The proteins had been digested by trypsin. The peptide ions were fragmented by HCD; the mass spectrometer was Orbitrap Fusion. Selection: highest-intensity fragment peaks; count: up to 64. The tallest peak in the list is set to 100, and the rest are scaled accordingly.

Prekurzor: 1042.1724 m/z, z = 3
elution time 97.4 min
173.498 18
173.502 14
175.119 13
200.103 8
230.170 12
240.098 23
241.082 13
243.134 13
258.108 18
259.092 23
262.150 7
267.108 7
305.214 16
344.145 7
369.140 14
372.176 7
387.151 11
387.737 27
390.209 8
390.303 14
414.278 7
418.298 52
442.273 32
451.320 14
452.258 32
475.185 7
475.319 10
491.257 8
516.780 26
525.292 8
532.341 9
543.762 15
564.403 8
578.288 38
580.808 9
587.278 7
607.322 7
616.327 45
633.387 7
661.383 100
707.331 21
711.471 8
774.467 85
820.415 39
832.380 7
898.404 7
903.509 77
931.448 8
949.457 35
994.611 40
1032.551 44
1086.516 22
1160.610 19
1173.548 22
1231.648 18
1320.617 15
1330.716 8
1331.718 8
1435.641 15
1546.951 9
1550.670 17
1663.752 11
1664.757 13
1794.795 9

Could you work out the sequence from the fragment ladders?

The neutral mass calculated from the precursor m/z 1042.1724 and charge 3+ is 3123.495 Da.

y series (read from the C-terminus; start 19.018, water plus a proton):
y1 175.119: +156.101 = R
y2 262.150: +87.031 = S
y3 390.209: +128.059 = Q
y4 491.257: +101.048 = T
y5 578.288: +87.031 = S
y6 707.331: +129.043 = E
y7 820.415: +113.084 = L/I
y8 949.457: +129.042 = E
y9 1086.516: +137.059 = H
y10 1173.548: +87.032 = S
y11 1320.617: +147.069 = F
y12 1435.641: +115.024 = D
y13 1550.670: +115.029 = D
y14 1663.752: +113.082 = L/I
y15 1794.795: +131.043 = M
How far from the last y ion to MH+? 1329.71 = a stretch that the mass alone does not identify

Beginning at a proton (1.007), read the b ions from the N-terminus:
b1 418.298: +417.291 = L/I with the terminal +304.21
b2 475.319: +57.021 = G
b3 532.341: +57.022 = G
b4 661.383: +129.042 = E
b5 774.467: +113.084 = L/I
b6 903.509: +129.042 = E
b7 1032.551: +129.042 = E
b8 1160.610: +128.059 = Q
b9 1231.648: +71.038 = A
b10 1330.716: +99.068 = V

Answer: the peptide is (tmtpro)-IGGELEEQAVMLDDFSHELESTQSR, with calculated mass 3123.499 Da. Caveat: nothing in these steps tells L from I.

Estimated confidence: high, 99%
Peak annotations:
661.383 → b4
774.467 → b5
903.509 → b6
418.298 → b1
1032.551 → b7
820.415 → y7
578.288 → y5
949.457 → y8
240.098 → int. EQ-H2O
259.092 → int. EE
1086.516 → y9
1173.548 → y10
707.331 → y6
1160.610 → b8
258.108 → int. EQ
1231.648 → b9
1550.670 → y13
305.214 → intact tag
1320.617 → y11
543.762 → y9++
1435.641 → y12
390.303 → a1
369.140 → int. EEQ-H2O
1664.757 → y14 isotope
243.134 → int. EL
175.119 → y1
241.082 → int. EE-H2O
1663.752 → y14
387.151 → int. EEQ
475.319 → b2
532.341 → b3
1794.795 → y15
1331.718 → b10 isotope
1330.716 → b10
200.103 → int. QA
390.209 → y3
491.257 → y4
931.448 → y8-H2O
267.108 → int. HE
633.387 → a4
344.145 → int. LDD
587.278 → y10++
262.150 → y2
475.185 → int. MLDD
372.176 → int. ELE
832.380 → y14++